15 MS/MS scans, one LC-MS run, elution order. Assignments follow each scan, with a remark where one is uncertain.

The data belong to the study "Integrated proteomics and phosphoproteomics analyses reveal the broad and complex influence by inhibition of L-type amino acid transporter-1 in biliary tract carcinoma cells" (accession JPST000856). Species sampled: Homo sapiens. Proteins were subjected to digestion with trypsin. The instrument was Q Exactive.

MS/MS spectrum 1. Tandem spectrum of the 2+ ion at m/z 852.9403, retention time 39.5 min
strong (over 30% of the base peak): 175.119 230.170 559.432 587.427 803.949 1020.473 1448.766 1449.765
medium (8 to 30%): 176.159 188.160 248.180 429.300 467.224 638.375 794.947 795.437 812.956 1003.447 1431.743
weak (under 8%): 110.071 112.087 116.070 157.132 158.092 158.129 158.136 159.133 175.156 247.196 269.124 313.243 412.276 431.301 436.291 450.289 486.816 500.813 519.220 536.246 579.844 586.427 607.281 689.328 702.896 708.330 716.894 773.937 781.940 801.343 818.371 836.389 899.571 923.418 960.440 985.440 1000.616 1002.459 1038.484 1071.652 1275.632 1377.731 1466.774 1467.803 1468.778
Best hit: (+229.16)-K(+229.16)PSQTAS(+79.97)YER (firm)
Molecular formula: C65[13C]8H120N17[15N]2O25P | Calculated mass: 1703.8649 Da | Taxon: Homo sapiens | Measured neutral mass: 1703.866 Da
Fragment ions: 175.119 (y_1), 467.224 (y_3), 587.427 (b_1), 899.571 (b_4), 1000.616 (b_5), 500.813 (b_5^2+), 1071.652 (b_6), 158.092 (y_1-17), 536.246 (y_4-98), 607.281 (y_5-98), 708.330 (y_6-98), 836.389 (y_7-98), 923.418 (y_8-98), 1020.473 (y_9-98), 716.894 (b_9-98^2+), 559.432 (a_1), 803.949 (prec-98^2+), 112.087 (immonium R-17), 230.170 (whole tag)

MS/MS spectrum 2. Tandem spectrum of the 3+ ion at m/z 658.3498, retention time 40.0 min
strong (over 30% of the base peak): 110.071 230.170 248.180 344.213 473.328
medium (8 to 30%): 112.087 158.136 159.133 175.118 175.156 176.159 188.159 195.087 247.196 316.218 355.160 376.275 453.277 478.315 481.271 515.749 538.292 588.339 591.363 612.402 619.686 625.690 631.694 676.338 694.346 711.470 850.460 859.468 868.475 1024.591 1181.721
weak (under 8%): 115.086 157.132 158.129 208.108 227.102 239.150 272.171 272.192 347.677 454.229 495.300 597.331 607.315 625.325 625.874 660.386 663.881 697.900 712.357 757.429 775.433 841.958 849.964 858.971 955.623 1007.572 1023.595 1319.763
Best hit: (+229.16)-NHGSS(+79.97)PEQVVRPK(+229.16) (firm)
Molecular formula: C76[13C]8H140N23[15N]2O27P | Calculated mass: 1972.0297 Da | Taxon: Homo sapiens | Measured neutral mass: 1972.028 Da
Fragment ions: 376.275 (y_1), 473.328 (y_2), 955.623 (y_6), 478.315 (y_6^2+), 1181.721 (y_8), 591.363 (y_8^2+), 344.213 (b_1), 481.271 (b_2), 538.292 (b_3), 625.325 (b_4), 612.402 (y_3-17), 711.470 (y_4-17), 625.874 (y_9-98^2+), 697.900 (y_11-98^2+), 607.315 (b_4-18), 694.346 (b_5-98), 347.677 (b_5-98^2+), 316.218 (a_1), 453.277 (a_2), 597.331 (a_4), 625.690 (prec-98^3+), 195.087 (HG internal), 227.102 (PE internal), 355.160 (PEQ internal), 454.229 (PEQV internal), 110.071 (immonium H), 112.087 (immonium R-17), 230.170 (whole tag)

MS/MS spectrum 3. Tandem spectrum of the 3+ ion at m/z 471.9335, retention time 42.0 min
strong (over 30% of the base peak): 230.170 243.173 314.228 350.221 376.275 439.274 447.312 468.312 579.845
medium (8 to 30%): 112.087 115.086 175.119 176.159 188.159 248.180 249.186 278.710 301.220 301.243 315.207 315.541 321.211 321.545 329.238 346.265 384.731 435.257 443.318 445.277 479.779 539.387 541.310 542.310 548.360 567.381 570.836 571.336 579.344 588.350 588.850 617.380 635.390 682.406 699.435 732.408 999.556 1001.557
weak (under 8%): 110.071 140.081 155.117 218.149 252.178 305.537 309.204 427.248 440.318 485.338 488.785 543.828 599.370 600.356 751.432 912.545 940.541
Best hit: (+229.16)-VRVDS(+79.97)TAK(+229.16) (firm)
Molecular formula: C52[13C]8H107N14[15N]2O20P | Calculated mass: 1412.7794 Da | Taxon: Homo sapiens | Measured neutral mass: 1412.779 Da
Fragment ions: 376.275 (y_1), 447.312 (y_2), 548.360 (y_3), 329.238 (b_1), 485.338 (b_2), 243.173 (b_2^2+), 699.435 (b_4), 350.221 (b_4^2+), 617.380 (y_4-98), 732.408 (y_5-98), 468.312 (b_2-17), 567.381 (b_3-17), 682.406 (b_4-17), 384.731 (b_5-98^2+), 435.257 (b_6-98^2+), 940.541 (b_7-98), 301.243 (a_1), 439.274 (prec-98^3+), 112.087 (immonium R-17), 230.170 (whole tag)

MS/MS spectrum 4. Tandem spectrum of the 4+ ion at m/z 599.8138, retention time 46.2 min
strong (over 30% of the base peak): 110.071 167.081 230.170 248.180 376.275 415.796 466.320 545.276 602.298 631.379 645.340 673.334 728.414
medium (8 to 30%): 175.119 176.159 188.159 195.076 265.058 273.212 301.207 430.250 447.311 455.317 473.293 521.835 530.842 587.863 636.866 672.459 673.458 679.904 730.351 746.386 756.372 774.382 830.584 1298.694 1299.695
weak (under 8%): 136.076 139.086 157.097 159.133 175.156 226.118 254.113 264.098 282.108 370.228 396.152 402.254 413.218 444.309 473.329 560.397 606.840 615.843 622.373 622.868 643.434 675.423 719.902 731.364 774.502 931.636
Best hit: (+229.16)-AEDGATPS(+79.97)PSNETPK(+229.16)K(+229.16) (good)
Molecular formula: C91[13C]12H170N22[15N]3O37P | Calculated mass: 2395.2241 Da | Taxon: Homo sapiens | Measured neutral mass: 2395.226 Da
Fragment ions: 376.275 (y_1), 830.584 (y_3), 415.796 (y_3^2+), 931.636 (y_4), 466.320 (y_4^2+), 530.842 (y_5^2+), 587.863 (y_6^2+), 631.379 (y_7^2+), 679.904 (y_8^2+), 301.207 (b_1), 430.250 (b_2), 545.276 (b_3), 602.298 (b_4), 673.334 (b_5), 774.382 (b_6), 521.835 (y_5-18^2+), 622.373 (y_7-18^2+), 622.868 (y_7-17^2+), 756.372 (b_6-18), 273.212 (a_1), 402.254 (a_2), 645.340 (a_5), 746.386 (a_6), 265.058 (PS(+79.97) internal), 455.317 (PK(+229.16) internal), 230.170 (whole tag)

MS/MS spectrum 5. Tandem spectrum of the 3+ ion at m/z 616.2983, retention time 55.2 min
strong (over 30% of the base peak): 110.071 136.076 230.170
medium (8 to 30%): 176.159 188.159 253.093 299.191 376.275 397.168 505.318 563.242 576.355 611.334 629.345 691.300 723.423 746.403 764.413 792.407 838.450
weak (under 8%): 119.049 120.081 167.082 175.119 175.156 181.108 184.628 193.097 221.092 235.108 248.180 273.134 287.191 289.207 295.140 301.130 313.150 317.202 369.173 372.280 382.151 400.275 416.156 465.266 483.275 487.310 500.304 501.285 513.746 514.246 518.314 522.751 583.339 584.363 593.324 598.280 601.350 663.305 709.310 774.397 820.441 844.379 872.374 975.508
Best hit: (+229.16)-S(+79.97)PSQYHDFAEK(+229.16) (firm)
Molecular formula: C74[13C]8H122N17[15N]2O27P | Calculated mass: 1845.8704 Da | Taxon: Homo sapiens | Measured neutral mass: 1845.873 Da
Fragment ions: 376.275 (y_1), 505.318 (y_2), 576.355 (y_3), 723.423 (y_4), 838.450 (y_5), 975.508 (y_6), 397.168 (b_1), 709.310 (b_4), 872.374 (b_5), 487.310 (y_2-18), 820.441 (y_5-18), 483.275 (b_3-98), 563.242 (b_3-18), 611.334 (b_4-98), 691.300 (b_4-18), 774.397 (b_5-98), 513.746 (b_7-98^2+), 369.173 (a_1), 844.379 (a_5), 253.093 (HD internal), 273.134 (YH-28 internal), 295.140 (PSQ-18 internal), 301.130 (YH internal), 313.150 (PSQ internal), 416.156 (YHD internal), 110.071 (immonium H), 120.081 (immonium F), 136.076 (immonium Y), 230.170 (whole tag), 514.246 (b_7-98^2+ 13C)

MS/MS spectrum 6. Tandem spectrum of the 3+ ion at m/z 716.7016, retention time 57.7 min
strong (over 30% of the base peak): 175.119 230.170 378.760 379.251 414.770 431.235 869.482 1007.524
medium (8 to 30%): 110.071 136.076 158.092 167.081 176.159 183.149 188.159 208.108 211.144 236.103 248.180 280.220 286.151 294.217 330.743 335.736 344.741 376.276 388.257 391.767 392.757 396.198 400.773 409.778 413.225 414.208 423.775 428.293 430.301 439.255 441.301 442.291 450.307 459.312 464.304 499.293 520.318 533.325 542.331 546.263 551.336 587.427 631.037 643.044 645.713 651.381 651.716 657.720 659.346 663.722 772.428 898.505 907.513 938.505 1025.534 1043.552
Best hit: (+229.16)-K(+229.16)TS(+79.97)AVSS(+79.97)PLLDQQR (fair); (+229.16)-K(+229.16)T(+79.97)SAVSS(+79.97)PLLDQQR (speculative)
The site of the modification is ambiguous.
Taxon: Homo sapiens | Measured neutral mass: 2147.083 Da
Fragment ions, assuming the first: 175.119 (y_1), 431.235 (y_3), 546.263 (y_4), 659.346 (y_5), 772.428 (y_6), 869.482 (y_7), 587.427 (b_1), 294.217 (b_1^2+), 344.741 (b_2^2+), 158.092 (y_1-17), 286.151 (y_2-17), 413.225 (y_3-18), 414.208 (y_3-17), 938.505 (y_8-98), 1025.534 (y_9-98), 335.736 (b_2-18^2+), 379.251 (b_3-98^2+), 414.770 (b_4-98^2+), 464.304 (b_5-98^2+), 439.255 (PLLD internal), 230.170 (whole tag)

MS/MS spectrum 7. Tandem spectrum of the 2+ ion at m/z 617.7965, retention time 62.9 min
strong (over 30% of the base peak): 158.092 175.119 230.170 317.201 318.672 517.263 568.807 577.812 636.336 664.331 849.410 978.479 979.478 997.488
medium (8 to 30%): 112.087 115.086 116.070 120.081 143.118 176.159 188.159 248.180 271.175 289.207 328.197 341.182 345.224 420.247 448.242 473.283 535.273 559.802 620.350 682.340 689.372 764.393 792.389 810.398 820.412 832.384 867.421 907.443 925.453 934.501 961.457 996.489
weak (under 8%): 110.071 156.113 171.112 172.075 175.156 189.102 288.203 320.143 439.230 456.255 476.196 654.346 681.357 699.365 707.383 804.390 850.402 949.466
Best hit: (+229.16)-SMS(+79.97)FQGIR (firm)
Molecular formula: C47[13C]4H85N13[15N]O17PS | Calculated mass: 1233.5780 Da | Taxon: Homo sapiens | Measured neutral mass: 1233.578 Da
Fragment ions: 175.119 (y_1), 288.203 (y_2), 345.224 (y_3), 473.283 (y_4), 620.350 (y_5), 317.201 (b_1), 448.242 (b_2), 158.092 (y_1-17), 271.175 (y_2-17), 328.197 (y_3-17), 456.255 (y_4-17), 689.372 (y_6-98), 820.412 (y_7-98), 517.263 (b_3-98), 664.331 (b_4-98), 792.389 (b_5-98), 849.410 (b_6-98), 289.207 (a_1), 420.247 (a_2), 568.807 (prec-98^2+), 143.118 (GI-28 internal), 171.112 (GI internal), 112.087 (immonium R-17), 120.081 (immonium F), 230.170 (whole tag)

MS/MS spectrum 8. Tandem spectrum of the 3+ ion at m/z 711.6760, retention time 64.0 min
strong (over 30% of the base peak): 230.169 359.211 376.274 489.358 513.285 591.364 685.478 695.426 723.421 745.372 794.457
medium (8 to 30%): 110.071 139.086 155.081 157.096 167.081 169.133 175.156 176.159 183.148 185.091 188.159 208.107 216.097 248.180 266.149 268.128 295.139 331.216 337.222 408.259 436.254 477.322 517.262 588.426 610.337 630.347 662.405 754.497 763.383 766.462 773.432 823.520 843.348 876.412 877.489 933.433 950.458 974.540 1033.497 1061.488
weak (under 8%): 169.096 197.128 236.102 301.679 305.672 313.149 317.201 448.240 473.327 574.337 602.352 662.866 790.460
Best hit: (+229.16)-SMS(+79.97)LDMGQPSQANTK(+229.16) (firm)
Molecular formula: C79[13C]8H148N21[15N]2O32PS2 | Calculated mass: 2132.0049 Da | Taxon: Homo sapiens | Measured neutral mass: 2132.006 Da
Fragment ions: 376.274 (y_1), 477.322 (y_2), 591.364 (y_3), 662.405 (y_4), 790.460 (y_5), 877.489 (y_6), 974.540 (y_7), 317.201 (b_1), 448.240 (b_2), 843.348 (b_5), 574.337 (y_3-17), 773.432 (y_5-17), 517.262 (b_3-98), 630.347 (b_4-98), 745.372 (b_5-98), 876.412 (b_6-98), 933.433 (b_7-98), 1061.488 (b_8-98), 295.139 (QPS-18 internal), 313.149 (QPS internal), 230.169 (whole tag)

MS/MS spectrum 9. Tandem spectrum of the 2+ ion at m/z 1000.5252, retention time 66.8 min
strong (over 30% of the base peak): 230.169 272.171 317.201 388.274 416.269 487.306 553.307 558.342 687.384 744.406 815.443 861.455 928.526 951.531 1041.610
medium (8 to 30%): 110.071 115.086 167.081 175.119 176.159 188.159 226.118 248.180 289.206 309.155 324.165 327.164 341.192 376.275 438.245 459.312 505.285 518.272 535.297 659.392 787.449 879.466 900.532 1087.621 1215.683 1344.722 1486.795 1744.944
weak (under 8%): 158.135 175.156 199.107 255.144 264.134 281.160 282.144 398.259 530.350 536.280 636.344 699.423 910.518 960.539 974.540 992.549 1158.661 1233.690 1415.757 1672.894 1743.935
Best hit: (+229.16)-SVAAEGALLPQT(+79.97)PPSPR (tentative); (+229.16)-SVAAEGALLPQTPPS(+79.97)PR (tentative)
The site of the modification is ambiguous.
Taxon: Homo sapiens | Measured neutral mass: 1999.036 Da
Fragment ions, assuming the first: 175.119 (y_1), 272.171 (y_2), 553.307 (y_5), 317.201 (b_1), 416.269 (b_2), 487.306 (b_3), 558.342 (b_4), 687.384 (b_5), 744.406 (b_6), 815.443 (b_7), 928.526 (b_8), 1041.610 (b_9), 255.144 (y_2-17), 341.192 (y_3-18), 438.245 (y_4-18), 535.297 (y_5-18), 536.280 (y_5-17), 636.344 (y_6-98), 861.455 (y_8-98), 974.540 (y_9-98), 1087.621 (y_10-98), 1158.661 (y_11-98), 1215.683 (y_12-98), 1344.722 (y_13-98), 1415.757 (y_14-98), 1486.795 (y_15-98), 398.259 (b_2-18), 910.518 (b_8-18), 289.206 (a_1), 388.274 (a_2), 459.312 (a_3), 530.350 (a_4), 659.392 (a_5), 787.449 (a_7), 900.532 (a_8), 951.531 (prec-98^2+), 226.118 (PQ internal), 264.134 (PPS-18 internal), 282.144 (PPS internal), 230.169 (whole tag)

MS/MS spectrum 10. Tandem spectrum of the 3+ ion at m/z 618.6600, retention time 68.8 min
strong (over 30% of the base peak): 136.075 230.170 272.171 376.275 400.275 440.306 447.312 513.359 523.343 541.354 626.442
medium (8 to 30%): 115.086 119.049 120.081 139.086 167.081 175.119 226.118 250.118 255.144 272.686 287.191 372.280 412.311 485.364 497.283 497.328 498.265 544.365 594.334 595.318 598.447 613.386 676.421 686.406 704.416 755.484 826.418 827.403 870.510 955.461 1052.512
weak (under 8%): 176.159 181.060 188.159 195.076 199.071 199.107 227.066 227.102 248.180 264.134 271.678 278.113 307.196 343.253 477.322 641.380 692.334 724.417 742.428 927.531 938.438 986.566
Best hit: (+229.16)-GILLEDGSES(+79.97)PAK(+229.16) (good)
Molecular formula: C72[13C]8H135N16[15N]2O29P | Calculated mass: 1852.9589 Da | Taxon: Homo sapiens | Measured neutral mass: 1852.958 Da
Fragment ions: 376.275 (y_1), 447.312 (y_2), 544.365 (y_3), 272.686 (y_3^2+), 287.191 (b_1), 400.275 (b_2), 513.359 (b_3), 626.442 (b_4), 755.484 (b_5), 870.510 (b_6), 927.531 (b_7), 613.386 (y_4-98), 307.196 (y_4-98^2+), 742.428 (y_5-98), 372.280 (a_2), 485.364 (a_3), 598.447 (a_4), 230.170 (whole tag)

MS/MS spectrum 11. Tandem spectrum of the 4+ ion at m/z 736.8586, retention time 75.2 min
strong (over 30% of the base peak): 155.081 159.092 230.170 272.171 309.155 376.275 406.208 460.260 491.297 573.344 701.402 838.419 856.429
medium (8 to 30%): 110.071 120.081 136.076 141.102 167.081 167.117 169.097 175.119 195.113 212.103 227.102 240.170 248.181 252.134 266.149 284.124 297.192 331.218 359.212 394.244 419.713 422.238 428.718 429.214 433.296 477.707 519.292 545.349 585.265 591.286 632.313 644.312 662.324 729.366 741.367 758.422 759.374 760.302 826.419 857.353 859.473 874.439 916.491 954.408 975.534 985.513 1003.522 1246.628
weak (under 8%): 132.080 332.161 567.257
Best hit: (+229.16)-ETIQGTGSWGPEPPGPGIPPAYSS(+79.97)PR (fair); (+229.16)-ETIQGTGSWGPEPPGPGIPPAYS(+79.97)SPR (speculative)
The site of the modification is ambiguous.
Taxon: Homo sapiens | Measured neutral mass: 2943.405 Da
Fragment ions, assuming the first: 175.119 (y_1), 272.171 (y_2), 760.302 (y_6), 857.353 (y_7), 954.408 (y_8), 477.707 (y_8^2+), 359.212 (b_1), 460.260 (b_2), 573.344 (b_3), 701.402 (b_4), 758.422 (b_5), 859.473 (b_6), 916.491 (b_7), 1003.522 (b_8), 1246.628 (b_10), 591.286 (y_5-98), 662.324 (y_6-98), 759.374 (y_7-98), 856.429 (y_8-98), 428.718 (y_8-98^2+), 985.513 (b_8-18), 331.218 (a_1), 545.349 (a_3), 975.534 (a_8), 141.102 (PA-28 internal), 155.081 (GP internal), 167.117 (PP-28 internal), 169.097 (PA internal), 195.113 (PP internal), 212.103 (GPG internal), 227.102 (PE internal), 252.134 (PPG internal), 266.149 (PPA internal), 284.124 (GPE internal), 309.155 (PGPG internal), 332.161 (PAY internal), 406.208 (PPGPG internal), 422.238 (PGPGI internal), 429.214 (PPAY internal), 519.292 (PPGPGI internal), 136.076 (immonium Y), 159.092 (immonium W), 230.170 (whole tag)

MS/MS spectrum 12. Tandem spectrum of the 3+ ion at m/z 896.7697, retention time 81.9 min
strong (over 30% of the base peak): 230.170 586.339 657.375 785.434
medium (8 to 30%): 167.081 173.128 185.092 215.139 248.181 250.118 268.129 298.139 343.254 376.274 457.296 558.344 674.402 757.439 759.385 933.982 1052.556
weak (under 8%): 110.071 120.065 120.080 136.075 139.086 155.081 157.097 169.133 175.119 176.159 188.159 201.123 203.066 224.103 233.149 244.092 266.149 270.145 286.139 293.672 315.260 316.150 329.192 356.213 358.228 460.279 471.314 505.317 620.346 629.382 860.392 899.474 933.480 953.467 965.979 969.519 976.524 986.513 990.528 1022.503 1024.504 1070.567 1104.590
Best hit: (+229.16)-LNEAQPSTIATSM(+15.99)RDS(+79.97)LIDSLT (speculative); (+229.16)-LNEAQPSTIATSM(+15.99)RDSLIDS(+79.97)LT (speculative); (+229.16)-LNEAQPSTIATS(+79.97)M(+15.99)RDSLIDSLT (speculative); (+229.16)-LNEAQPSTIAT(+79.97)SM(+15.99)RDSLIDSLT (speculative)
The site of the modification is ambiguous.
Taxon: Homo sapiens | Measured neutral mass: 2687.287 Da
Fragment ions, assuming the first: 120.065 (y_1), 233.149 (y_2), 860.392 (y_15^2+), 343.254 (b_1), 457.296 (b_2), 586.339 (b_3), 657.375 (b_4), 785.434 (b_5), 969.519 (b_7), 1070.567 (b_8), 215.139 (y_2-18), 1052.556 (b_8-18), 315.260 (a_1), 558.344 (a_3), 629.382 (a_4), 757.439 (a_5), 157.097 (PS-28 internal), 167.081 (PS-18 internal), 173.128 (SL-28 internal), 185.092 (PS internal), 201.123 (SL internal), 203.066 (DS internal), 244.092 (NE internal), 268.129 (PST-18 internal), 286.139 (PST internal), 298.139 (IDS-18 internal), 316.150 (IDS internal), 230.170 (whole tag)

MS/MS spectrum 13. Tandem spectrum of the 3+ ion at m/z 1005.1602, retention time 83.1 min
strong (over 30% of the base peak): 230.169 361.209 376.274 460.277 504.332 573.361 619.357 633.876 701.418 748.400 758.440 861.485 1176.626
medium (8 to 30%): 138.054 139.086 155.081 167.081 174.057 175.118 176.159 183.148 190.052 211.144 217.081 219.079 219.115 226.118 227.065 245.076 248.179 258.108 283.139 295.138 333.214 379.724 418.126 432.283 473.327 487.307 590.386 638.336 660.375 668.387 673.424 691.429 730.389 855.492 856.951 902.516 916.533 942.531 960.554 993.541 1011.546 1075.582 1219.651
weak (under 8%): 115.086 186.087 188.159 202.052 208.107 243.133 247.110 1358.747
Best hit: (+229.16)-MVIQGPSS(+79.97)PQGEAM(+15.99)VTDVLEDQK(+229.16) (good)
Molecular formula: C119[13C]8H212N29[15N]2O46PS2 | Calculated mass: 3012.4591 Da | Taxon: Homo sapiens | Measured neutral mass: 3012.459 Da
Fragment ions: 376.274 (y_1), 504.332 (y_2), 619.357 (y_3), 748.400 (y_4), 861.485 (y_5), 960.554 (y_6), 1075.582 (y_7), 1176.626 (y_8), 361.209 (b_1), 460.277 (b_2), 573.361 (b_3), 701.418 (b_4), 758.440 (b_5), 855.492 (b_6), 942.531 (b_7), 487.307 (y_2-17), 730.389 (y_4-18), 1011.546 (b_8-98), 333.214 (a_1), 432.283 (a_2), 673.424 (a_4), 155.081 (GP internal), 186.087 (QG internal), 217.081 (TD internal), 219.079 (AM(+15.99) internal), 219.115 (M(+15.99)V-28 internal), 226.118 (PQ internal), 227.065 (ED-18 internal), 243.133 (LE internal), 245.076 (ED internal), 247.110 (M(+15.99)V internal), 258.108 (GEA internal), 283.139 (QGP internal), 230.169 (whole tag)

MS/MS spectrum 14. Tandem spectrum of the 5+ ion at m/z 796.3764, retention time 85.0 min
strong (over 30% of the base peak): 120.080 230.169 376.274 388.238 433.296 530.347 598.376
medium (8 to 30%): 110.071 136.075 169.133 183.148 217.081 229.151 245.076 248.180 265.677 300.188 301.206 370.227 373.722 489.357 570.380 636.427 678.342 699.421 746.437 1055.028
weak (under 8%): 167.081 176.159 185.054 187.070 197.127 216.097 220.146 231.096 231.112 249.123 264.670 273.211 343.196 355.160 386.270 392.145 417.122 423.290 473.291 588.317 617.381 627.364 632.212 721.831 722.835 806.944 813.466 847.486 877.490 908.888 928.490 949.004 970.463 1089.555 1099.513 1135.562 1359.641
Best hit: (+229.16)-ASPITNDGEDEFVPS(+79.97)DGLDK(+229.16)DEYTFS(+79.97)PGK(+229.16) (fair); (+229.16)-ASPITNDGEDEFVPSDGLDK(+229.16)DEY(+79.97)TFS(+79.97)PGK(+229.16) (speculative)
The site of the modification is ambiguous.
Taxon: Homo sapiens | Measured neutral mass: 3976.846 Da
Fragment ions, assuming the first: 376.274 (y_1), 433.296 (y_2), 530.347 (y_3), 265.677 (y_3^2+), 301.206 (b_1), 388.238 (b_2), 598.376 (b_4), 699.421 (b_5), 813.466 (b_6), 928.490 (b_7), 300.188 (y_4-98^2+), 746.437 (y_5-98), 373.722 (y_5-98^2+), 847.486 (y_6-98), 949.004 (y_13-98^2+), 370.227 (b_2-18), 273.211 (a_1), 570.380 (a_4), 169.133 (VP-28 internal), 187.070 (GE internal), 197.127 (VP internal), 216.097 (TN internal), 217.081 (ED-28 internal), 231.112 (TF-18 internal), 245.076 (ED internal), 249.123 (TF internal), 392.145 (DEF internal), 417.122 (DGED internal), 473.291 (DK(+229.16) internal), 588.317 (DK(+229.16)D internal), 120.080 (immonium F), 136.075 (immonium Y), 230.169 (whole tag)

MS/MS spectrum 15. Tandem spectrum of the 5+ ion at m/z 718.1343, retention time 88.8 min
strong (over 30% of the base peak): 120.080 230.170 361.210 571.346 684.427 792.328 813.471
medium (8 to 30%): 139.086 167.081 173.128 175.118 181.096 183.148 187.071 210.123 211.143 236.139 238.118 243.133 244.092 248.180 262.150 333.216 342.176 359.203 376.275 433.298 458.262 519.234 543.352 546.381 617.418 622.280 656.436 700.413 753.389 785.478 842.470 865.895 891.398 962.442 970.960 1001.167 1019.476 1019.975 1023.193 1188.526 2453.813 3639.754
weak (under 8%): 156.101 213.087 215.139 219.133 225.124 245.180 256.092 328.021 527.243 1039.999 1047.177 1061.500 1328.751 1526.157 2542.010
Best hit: (+229.16)-MPLLELGGETT(+79.97)PPLSTERS(+79.97)PEAVGSEC(+57.02)PSR (tentative); (+229.16)-MPLLELGGETT(+79.97)PPLS(+79.97)TERSPEAVGSEC(+57.02)PSR (speculative); (+229.16)-MPLLELGGET(+79.97)TPPLSTERS(+79.97)PEAVGSEC(+57.02)PSR (speculative); (+229.16)-MPLLELGGETT(+79.97)PPLST(+79.97)ERSPEAVGSEC(+57.02)PSR (speculative)
The site of the modification is ambiguous.
Taxon: Homo sapiens | Measured neutral mass: 3585.635 Da
Fragment ions, assuming the first: 175.118 (y_1), 262.150 (y_2), 359.203 (y_3), 519.234 (y_4), 792.328 (y_7), 891.398 (y_8), 1188.526 (y_11), 361.210 (b_1), 458.262 (b_2), 571.346 (b_3), 684.427 (b_4), 813.471 (b_5), 342.176 (y_3-17), 865.895 (y_16-98^2+), 970.960 (y_18-98^2+), 1019.476 (y_19-98^2+), 333.216 (a_1), 543.352 (a_3), 656.436 (a_4), 785.478 (a_5), 183.148 (PL-28 internal), 187.071 (GE internal), 211.143 (PL internal), 215.139 (LE-28 internal), 225.124 (LE-18 internal), 243.133 (LE internal), 244.092 (GGE internal), 230.170 (whole tag), 1019.975 (y_19-98^2+ 13C)